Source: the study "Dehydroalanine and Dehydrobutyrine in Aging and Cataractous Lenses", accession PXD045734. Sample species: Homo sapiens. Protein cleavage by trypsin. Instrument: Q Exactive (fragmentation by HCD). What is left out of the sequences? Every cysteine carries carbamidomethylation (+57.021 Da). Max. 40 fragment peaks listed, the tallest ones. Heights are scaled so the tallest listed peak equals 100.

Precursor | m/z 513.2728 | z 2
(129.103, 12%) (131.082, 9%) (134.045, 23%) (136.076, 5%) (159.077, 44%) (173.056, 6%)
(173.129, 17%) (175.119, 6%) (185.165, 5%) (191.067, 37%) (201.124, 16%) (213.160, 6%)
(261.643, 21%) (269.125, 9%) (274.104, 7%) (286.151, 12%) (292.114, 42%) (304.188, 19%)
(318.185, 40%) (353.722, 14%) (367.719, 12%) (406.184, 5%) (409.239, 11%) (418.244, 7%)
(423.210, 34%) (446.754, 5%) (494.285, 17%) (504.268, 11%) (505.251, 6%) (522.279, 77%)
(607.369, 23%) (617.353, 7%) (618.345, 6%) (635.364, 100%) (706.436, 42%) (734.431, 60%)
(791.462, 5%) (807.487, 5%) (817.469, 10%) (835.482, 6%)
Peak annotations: {"b5": 635.364, "b4": 522.279, "b6": 734.431, "int(TG)": 159.077, "a6": 706.436, "y3": 292.114, "b5^2": 318.185, "y2": 191.067, "b3": 423.210, "a5": 607.369, "y1": 134.045, "b4^2": 261.643, "a4": 494.285, "int(VT-CO)": 173.129, "int(VT)": 201.124, "b2": 286.151, "b6^2": 367.719, "b7-H2O^2": 409.239, "y5": 504.268, "b7-H2O": 817.469, "b2-NH3": 269.125, "int(TG-CO)": 131.082, "b5-H2O": 617.353, "y3-H2O": 274.104, "b7^2": 418.244, "b4-NH3": 505.251, "b7": 835.482, "int(VL)": 213.160, "y2-H2O": 173.056, "a7": 807.487, "int(VL-CO)": 185.165, "b3-NH3": 406.184, "b8^2": 446.754}
Best match: ERHVLVTGD (confident)
Bonds covered: 7 of 8
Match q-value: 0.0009
From protein: Filensin (BFSP1, Q12934)
Position in protein: 468-476
Protein's organism: Homo sapiens
Neutral mass: 1024.531 Da
Order not shown by the fragments: E1-R2